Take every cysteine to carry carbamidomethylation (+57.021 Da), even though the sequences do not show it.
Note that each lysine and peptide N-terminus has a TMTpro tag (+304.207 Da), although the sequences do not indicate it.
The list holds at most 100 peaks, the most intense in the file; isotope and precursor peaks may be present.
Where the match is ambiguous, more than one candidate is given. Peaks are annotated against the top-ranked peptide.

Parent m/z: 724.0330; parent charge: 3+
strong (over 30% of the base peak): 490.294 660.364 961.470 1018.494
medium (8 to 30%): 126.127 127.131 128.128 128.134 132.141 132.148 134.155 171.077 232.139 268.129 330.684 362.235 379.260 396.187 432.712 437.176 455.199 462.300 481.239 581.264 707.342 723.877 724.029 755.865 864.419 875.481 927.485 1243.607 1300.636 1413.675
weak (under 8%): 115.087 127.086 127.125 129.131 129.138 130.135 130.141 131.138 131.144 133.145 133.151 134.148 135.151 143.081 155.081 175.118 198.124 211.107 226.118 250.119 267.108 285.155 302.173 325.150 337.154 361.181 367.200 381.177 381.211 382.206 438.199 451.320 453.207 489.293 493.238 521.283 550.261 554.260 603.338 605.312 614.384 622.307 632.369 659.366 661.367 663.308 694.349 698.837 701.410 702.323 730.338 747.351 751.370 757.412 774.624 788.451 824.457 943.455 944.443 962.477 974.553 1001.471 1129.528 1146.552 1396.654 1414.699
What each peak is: y1 175.12; y2 232.14; y3 361.18; y5 581.26; y6 694.35; y7 751.37; y8 864.42; y8++ 432.71; y9 961.47; y9++ 481.24; y10 1018.49; y11 1146.55; y12 1243.61; y12++ 622.31; y13 1300.64; y14 1413.68; y14++ 707.34; y15++ 755.87; b1 362.24; b2 490.29; b3 603.34; b4 660.36; b5 757.41; b7 927.49; y9-H2O 943.46; y9-NH3 944.44; y10-NH3 1001.47; y11-NH3 1129.53; y14-NH3 1396.65; y15-NH3++ 747.35; a2 462.30; a4 632.37; precursor+++ 724.03; int. GP-CO 127.09; int. P[Oxidation]G-CO 143.08; int. GP 155.08; int. P[Oxidation]G 171.08; int. PQ-CO 198.12; int. PP[Oxidation] 211.11; int. PQ 226.12; int. P[Oxidation]GP 268.13; int. GPP[Oxidation]G 325.15; int. P[Oxidation]GPP[Oxidation] 381.18; int. PP[Oxidation]GI 381.21; int. QP[Oxidation]GP 396.19; int. P[Oxidation]GPP[Oxidation]G 438.20; int. P[Oxidation]GPQG 453.21; int. PP[Oxidation]GPQ 493.24; int. PP[Oxidation]GPQG 550.26; reporter ion 126.13; reporter ion 127.13; reporter ion 127.13; reporter ion 128.13; reporter ion 128.13; reporter ion 129.13; reporter ion 129.14; reporter ion 130.14; reporter ion 130.14; reporter ion 131.14; reporter ion 131.14; reporter ion 132.14; reporter ion 132.15; reporter ion 133.15; reporter ion 133.15; reporter ion 134.15; reporter ion 134.16; reporter ion 135.15; b4 iso1 661.37; y9 iso1 962.48
Shortlist:
#1 GQP[Oxidation]GPP[Oxidation]GPQGPP[Oxidation]GIGYEGR [very likely, 90%]
Modified residues: oxidation on P3, oxidation on P6 and oxidation on P12; Theoretical neutral mass: 2169.0775 Da; Matched intensity: 82%; Bond coverage: 17 of 18; From protein: Collagen alpha-1(XVIII) chain (COL18A1, P39060); Protein's organism: Homo sapiens; Measured neutral mass: 2169.077 Da; Stretches of unproven order: G15-Y16

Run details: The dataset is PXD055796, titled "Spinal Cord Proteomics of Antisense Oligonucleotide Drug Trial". Biological source: Homo sapiens. Experimental condition: run type: fraction series; material: spinal cord tissue; extract: high-pH reversed-phase peptide fraction; fraction: 54. The sample was digested using trypsin. The measurements used Orbitrap Astral as the mass spectrometer and HCD for fragmentation.